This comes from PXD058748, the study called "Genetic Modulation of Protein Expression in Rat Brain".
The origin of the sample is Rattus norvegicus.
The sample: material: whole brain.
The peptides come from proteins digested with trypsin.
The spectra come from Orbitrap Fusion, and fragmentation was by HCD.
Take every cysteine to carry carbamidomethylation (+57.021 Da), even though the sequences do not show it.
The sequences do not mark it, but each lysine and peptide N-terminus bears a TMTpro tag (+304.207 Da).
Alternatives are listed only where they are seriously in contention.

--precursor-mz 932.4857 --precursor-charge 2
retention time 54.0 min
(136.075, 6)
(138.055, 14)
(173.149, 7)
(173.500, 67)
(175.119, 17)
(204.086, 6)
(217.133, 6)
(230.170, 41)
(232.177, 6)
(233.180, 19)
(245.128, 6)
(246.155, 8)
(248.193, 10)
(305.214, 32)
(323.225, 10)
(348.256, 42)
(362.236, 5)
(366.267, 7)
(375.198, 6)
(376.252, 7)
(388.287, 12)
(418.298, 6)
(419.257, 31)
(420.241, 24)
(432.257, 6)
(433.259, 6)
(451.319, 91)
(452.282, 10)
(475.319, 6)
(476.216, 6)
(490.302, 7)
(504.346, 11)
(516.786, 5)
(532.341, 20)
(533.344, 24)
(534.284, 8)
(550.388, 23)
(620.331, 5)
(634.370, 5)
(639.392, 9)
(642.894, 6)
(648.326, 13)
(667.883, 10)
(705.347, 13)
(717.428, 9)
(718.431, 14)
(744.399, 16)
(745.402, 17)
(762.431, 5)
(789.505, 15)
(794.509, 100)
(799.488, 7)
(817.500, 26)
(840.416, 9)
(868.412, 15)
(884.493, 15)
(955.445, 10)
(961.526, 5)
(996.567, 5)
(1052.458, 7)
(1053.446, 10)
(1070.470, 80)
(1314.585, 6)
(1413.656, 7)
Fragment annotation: 451.319 (y1), 550.388 (y2), 794.509 (y4), 996.567 (y6), 420.241 (b1), 534.284 (b2), 648.326 (b3), 705.347 (b4), 868.412 (b5), 955.445 (b6), 1070.470 (b7), 1314.585 (b9), 1413.656 (b10), 1052.458 (b7-H2O), 1053.446 (b7-NH3), 620.331 (a3), 840.416 (a5), 136.075 (imm(Y)), 305.214 (cleaved tag)
Proposed sequence: DNNGYSDPFVK
How sure: confident
Close rivals: -
Chemical formula: C71[13C]14H128N16[15N]4O26
Monoisotopic mass: 1862.9660 Da
Error: -4.9 ppm
Cleavages seen: 9 of 10
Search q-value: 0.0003
Source protein: Protein piccolo (Pclo, Q9JKS6)
Protein positions: 4668-4678
Protein's organism: Rattus norvegicus
Measured neutral mass: 1862.957 Da